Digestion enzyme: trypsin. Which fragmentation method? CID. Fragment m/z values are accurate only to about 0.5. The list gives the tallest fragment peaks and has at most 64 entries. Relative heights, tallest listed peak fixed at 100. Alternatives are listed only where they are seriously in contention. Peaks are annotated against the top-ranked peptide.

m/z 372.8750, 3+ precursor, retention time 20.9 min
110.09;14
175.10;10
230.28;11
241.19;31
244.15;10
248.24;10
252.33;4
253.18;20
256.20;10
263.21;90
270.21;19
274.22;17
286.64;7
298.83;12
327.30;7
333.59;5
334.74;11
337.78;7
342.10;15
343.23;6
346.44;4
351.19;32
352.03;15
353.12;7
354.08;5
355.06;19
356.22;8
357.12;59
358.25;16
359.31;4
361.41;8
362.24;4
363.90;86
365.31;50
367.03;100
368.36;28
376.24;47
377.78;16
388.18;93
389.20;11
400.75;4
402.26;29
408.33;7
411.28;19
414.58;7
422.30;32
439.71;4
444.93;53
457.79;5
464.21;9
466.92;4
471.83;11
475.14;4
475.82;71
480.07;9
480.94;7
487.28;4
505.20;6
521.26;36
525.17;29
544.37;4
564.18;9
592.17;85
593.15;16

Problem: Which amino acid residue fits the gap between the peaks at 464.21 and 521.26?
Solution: They sit 57.05 apart, and that matches glycine (G) (residue mass 57.02).

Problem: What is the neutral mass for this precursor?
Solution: 1115.603 Da = 3 × (m/z − 1.00728).

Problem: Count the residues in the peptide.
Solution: Residues: 8.

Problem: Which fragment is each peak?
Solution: 175.10 -> y1 +R; 274.22 -> y2 +V; 388.18 -> y3 +N; 525.17 -> y4 +H; 263.21 -> y4 2+; 298.83 -> y5 2+ +A; 327.30 -> y6 2+ +G; 400.75 -> y7 2+ +F; 464.21 -> b2 +[+229.1629]-SF; 521.26 -> b3 +G; 592.17 -> b4 +A; 365.31 -> b5 2+ +H; 422.30 -> b6 2+ +N; 471.83 -> b7 2+ +V; 256.20 -> y2-H2O; 367.03 -> parent-H2O 3+; 110.09 -> imm. H; 389.20 -> y3 M+1; 593.15 -> b4 M+1

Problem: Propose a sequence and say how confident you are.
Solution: [+229.1629]-SFGAHNVR
Confidence in the match: confident

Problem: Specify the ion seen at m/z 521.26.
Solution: m/z 521.26 corresponds to b3, i.e. the first 3 residues (SFG), charge 1+.

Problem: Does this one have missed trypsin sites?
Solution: Missed cleavages: none.

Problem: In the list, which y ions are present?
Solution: y1, y2, y3, y4, y5, y6 and y7.